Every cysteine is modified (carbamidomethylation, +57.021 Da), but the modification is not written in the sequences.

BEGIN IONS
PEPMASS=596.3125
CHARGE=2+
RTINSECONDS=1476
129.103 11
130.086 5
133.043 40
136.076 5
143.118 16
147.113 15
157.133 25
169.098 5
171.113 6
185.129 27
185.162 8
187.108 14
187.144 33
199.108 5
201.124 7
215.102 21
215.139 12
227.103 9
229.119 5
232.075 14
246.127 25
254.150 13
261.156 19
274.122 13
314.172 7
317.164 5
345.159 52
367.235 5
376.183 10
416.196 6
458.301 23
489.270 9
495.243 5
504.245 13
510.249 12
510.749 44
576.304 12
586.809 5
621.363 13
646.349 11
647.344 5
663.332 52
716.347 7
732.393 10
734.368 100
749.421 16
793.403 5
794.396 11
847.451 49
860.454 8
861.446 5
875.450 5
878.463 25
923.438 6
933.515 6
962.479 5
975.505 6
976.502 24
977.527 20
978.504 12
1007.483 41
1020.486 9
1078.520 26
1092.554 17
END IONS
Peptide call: IACLASSLDGGK 90%
Precursor error: +11.7 ppm; Intensity explained: 57%; Bond coverage: 10 of 11; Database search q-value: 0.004; Order taken from the database: none
Annotation: y1 at 147.113 | y3 at 261.156 | y4 at 376.183 | y5 at 489.270 | y6 at 576.304 | y7 at 663.332 | y8 at 734.368 | y9 at 847.451 | y10 at 1007.483 | y10(2+) at 504.245 | y11 at 1078.520 | b2 at 185.129 | b3 at 345.159 | y1-18 at 129.103 | y1-17 at 130.086 | y2-17 at 187.108 | y10-18(2+) at 495.243 | a2 at 157.133 | a3 at 317.164 | internal-SL at 201.124 | internal-LD at 229.119 | internal-AC at 232.075 | internal-CL-28 at 246.127 | internal-CL at 274.122 | internal-ACLA at 416.196 | immonium C(cam) at 133.043

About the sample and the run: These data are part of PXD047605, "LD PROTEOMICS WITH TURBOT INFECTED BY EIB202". The biological source of the sample is Scophthalmus maximus. Liver homogenised in sucrose buffer, lipid droplets purified by ultracentrifugation and washing, proteins extracted; 4D label-free LC-MS/MS on Q Exactive HF. Sample conditions: material: liver lipid droplets; time: 48 hours post-injection; treatment: PBS injection (control). The protease here was trypsin. Peptides were fragmented with HCD and the spectra were recorded on Q Exactive HF.